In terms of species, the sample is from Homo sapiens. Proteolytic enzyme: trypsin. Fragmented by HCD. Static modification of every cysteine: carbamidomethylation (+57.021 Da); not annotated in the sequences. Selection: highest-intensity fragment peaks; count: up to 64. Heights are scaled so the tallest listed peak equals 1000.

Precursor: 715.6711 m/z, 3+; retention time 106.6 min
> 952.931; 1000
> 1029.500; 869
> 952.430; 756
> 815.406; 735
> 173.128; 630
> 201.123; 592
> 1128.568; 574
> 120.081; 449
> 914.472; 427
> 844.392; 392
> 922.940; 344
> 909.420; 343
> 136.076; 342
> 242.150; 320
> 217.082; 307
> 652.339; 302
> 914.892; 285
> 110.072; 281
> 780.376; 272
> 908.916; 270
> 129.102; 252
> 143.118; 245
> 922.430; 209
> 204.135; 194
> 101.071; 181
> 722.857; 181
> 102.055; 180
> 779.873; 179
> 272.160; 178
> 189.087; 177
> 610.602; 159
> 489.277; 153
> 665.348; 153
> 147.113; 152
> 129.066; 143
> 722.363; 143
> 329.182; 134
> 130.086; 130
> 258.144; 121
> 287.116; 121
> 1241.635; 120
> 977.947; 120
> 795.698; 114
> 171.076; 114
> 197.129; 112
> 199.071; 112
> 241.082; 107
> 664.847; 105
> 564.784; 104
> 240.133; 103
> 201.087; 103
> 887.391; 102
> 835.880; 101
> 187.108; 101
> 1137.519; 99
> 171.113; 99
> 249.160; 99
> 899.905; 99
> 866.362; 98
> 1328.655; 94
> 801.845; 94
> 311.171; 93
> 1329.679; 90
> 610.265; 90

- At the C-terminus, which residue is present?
  Residue: lysine (K).

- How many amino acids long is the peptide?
  Residues: 19.

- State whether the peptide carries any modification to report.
  Nope.

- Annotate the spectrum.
  952.931 [y16²⁺ M+1], 1029.500 [y8], 952.430 [y16²⁺], 815.406 [y6], 173.128 [internal LS-CO], 201.123 [internal LS], 1128.568 [y9], 914.472 [y7], 844.392 [y14²⁺], 909.420 [y15²⁺ M+1], 136.076 [imm(Y)], 242.150 [b3], 217.082 [internal SE], 652.339 [y5], 780.376 [y13²⁺ M+1], 908.916 [y15²⁺], 129.102 [y1-H2O], 143.118 [internal GL-CO], 204.135 [y2], 101.071 [a2], 102.055 [imm(E)], 779.873 [y13²⁺], 189.087 [internal SE-CO], 489.277 [y4], 665.348 [y11²⁺ M+1], 147.113 [y1], 129.066 [b2], 722.363 [y12²⁺], 329.182 [b4], 130.086 [y1-NH3], 258.144 [internal GLS], 199.071 [internal SE-H2O], 664.847 [y11²⁺], 564.784 [y9²⁺], 240.133 [internal GLS-H2O], 835.880 [y14-NH3²⁺], 187.108 [y2-NH3], 171.113 [internal GL], 899.905 [y15-H2O²⁺], 311.171 [b4-H2O]

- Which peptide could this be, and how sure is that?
  AGLSEEDDSLVDVYYREGK
How sure: 99%

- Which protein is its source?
  Protein RRP5 homolog (PDCD11, Q14690), residues 1490 to 1508.